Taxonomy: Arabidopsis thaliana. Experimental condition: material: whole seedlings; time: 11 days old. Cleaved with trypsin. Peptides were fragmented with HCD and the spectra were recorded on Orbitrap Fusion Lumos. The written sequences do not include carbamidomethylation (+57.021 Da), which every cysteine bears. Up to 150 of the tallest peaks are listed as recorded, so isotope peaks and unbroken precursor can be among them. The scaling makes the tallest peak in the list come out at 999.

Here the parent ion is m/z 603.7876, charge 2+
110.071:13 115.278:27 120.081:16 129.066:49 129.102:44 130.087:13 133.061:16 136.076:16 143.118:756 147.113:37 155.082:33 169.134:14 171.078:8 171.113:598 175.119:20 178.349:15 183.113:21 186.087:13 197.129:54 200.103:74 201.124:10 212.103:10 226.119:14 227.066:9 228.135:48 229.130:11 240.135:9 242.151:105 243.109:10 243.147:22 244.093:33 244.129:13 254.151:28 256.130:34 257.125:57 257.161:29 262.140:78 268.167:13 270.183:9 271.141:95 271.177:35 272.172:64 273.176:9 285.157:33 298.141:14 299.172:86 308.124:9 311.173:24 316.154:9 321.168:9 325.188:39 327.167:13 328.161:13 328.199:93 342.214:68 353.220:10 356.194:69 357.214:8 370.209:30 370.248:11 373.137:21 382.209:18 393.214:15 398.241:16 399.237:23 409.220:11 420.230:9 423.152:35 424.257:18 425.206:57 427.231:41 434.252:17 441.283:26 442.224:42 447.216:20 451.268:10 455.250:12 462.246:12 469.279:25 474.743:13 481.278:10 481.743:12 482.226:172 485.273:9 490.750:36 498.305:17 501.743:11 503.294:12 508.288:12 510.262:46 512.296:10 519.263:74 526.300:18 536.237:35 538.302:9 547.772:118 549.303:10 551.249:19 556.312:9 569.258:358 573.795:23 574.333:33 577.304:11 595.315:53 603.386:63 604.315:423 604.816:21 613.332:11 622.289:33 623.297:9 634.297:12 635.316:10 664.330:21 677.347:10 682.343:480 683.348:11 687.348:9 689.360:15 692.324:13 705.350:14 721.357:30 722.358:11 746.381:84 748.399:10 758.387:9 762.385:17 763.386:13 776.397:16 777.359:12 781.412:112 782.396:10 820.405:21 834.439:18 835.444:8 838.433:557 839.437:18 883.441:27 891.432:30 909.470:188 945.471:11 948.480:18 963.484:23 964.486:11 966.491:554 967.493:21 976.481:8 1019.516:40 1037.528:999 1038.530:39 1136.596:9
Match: DQELVSDCLK
Match confidence: very likely
Formula: C49H83N13O20S
Calculated mass: 1205.5598 Da
Precursor mass error: +0.7 ppm
Share of listed intensity explained: 4%
Bond coverage: 6 of 9
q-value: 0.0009
Neutral mass: 1205.561 Da
Order taken from the database: D1-Q2, S6-D7, C8-L9
Marked peaks: y1-H2O = 129.102; y1 = 147.113; y5 = 622.289; b2 = 244.093; y6 = 721.357; y8 = 963.484; b3 = 373.137; y7 = 834.439; y1-NH3 = 130.087; y6 iso1 = 722.358; y8 iso1 = 964.486; y8-H2O = 945.471; y3 = 420.230; b2-NH3 = 227.066; y5 iso1 = 623.297; y7 iso1 = 835.444
Probable second peptide in the scan: AVAGAGVLSGYDK, charge 2, m/z 604.32; its peaks: b2 = 171.113; b3 = 242.151; y2 = 262.140; b4 = 299.172; b5 = 370.209; y3 = 425.206; b6 = 427.231; y4 = 482.226; b7 = 526.300; y5 = 569.258; y6 = 682.343; y7 = 781.412; y8 = 838.433; y9 = 909.470; y10 = 966.491; y11 = 1037.528; y12 = 1136.596